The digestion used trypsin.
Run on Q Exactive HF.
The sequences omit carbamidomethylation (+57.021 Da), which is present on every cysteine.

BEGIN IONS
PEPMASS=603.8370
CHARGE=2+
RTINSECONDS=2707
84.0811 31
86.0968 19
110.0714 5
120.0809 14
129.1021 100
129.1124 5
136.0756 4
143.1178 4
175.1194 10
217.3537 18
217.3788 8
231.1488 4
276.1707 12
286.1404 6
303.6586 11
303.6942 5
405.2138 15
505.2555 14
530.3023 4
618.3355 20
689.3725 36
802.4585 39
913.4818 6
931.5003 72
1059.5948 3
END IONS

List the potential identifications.
1) FKELAIAQMR (confident)

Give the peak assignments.
84.0811 (imm. K-17), 86.0968 (imm. L/I), 120.0809 (imm. F), 129.1124 (imm. R), 175.1194 (y1), 276.1707 (b2), 405.2138 (b3), 505.2555 (y4), 530.3023 (y9^2+), 618.3355 (y5), 689.3725 (y6), 802.4585 (y7), 913.4818 (y8-18), 931.5003 (y8), 1059.5948 (y9)